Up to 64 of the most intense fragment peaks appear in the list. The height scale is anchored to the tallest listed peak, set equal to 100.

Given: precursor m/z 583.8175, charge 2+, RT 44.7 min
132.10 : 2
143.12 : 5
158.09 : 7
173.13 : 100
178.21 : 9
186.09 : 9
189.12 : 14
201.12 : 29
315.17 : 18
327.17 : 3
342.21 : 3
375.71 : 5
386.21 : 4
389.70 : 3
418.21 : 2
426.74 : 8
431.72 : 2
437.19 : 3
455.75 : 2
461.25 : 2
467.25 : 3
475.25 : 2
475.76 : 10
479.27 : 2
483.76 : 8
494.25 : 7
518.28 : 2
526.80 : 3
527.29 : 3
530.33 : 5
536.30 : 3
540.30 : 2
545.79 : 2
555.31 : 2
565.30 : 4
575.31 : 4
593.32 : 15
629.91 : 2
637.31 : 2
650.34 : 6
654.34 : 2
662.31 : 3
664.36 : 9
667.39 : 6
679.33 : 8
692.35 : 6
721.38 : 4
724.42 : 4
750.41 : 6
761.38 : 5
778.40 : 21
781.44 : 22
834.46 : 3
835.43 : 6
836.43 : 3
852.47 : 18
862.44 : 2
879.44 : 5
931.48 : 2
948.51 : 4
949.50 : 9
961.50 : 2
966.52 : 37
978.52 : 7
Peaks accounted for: 132.10 = y1, 189.12 = y2, 530.33 = y4, 667.39 = y5, 724.42 = y6, 781.44 = y7, 852.47 = y8, 426.74 = y8^2+, 966.52 = y9, 483.76 = y9^2+, 540.30 = y10^2+, 201.12 = b2, 315.17 = b3, 386.21 = b4, 637.31 = b7, 879.44 = b8, 978.52 = b9, 518.28 = b10^2+, 835.43 = y8-NH3, 949.50 = y9-NH3, 475.25 = y9-NH3^2+, 961.50 = b9-NH3, 173.13 = a2, 575.31 = precursor-NH3^2+, 158.09 = NA-CO internal, 186.09 = NA internal, 342.21 = K(+114.04)V internal, 494.25 = GGHK(+114.04) internal, 536.30 = GHK(+114.04)V internal
Putative peptide: SINAGGHK(+114.04)VGL
Estimated probability: 99%
Mass error: +0.1 ppm
Cleavages seen: 10 of 10
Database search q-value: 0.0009
Precursor neutral mass: 1165.620 Da
Cleavage: one end was not made by the enzyme
Order not shown by the fragments: none

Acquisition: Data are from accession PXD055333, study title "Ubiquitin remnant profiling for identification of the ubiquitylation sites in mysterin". Biological source: Homo sapiens. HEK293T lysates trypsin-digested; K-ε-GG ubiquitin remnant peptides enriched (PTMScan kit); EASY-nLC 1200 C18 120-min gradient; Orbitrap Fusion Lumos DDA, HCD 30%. Sample details: strain: HEK293T; material: cells; genotype: mysterin RING finger mutant (H4014N) overexpression; extract: K-ε-GG ubiquitin remnant peptide enrichment. The proteins underwent trypsin digestion. Acquisition details: instrument Orbitrap Fusion Lumos, fragmentation HCD.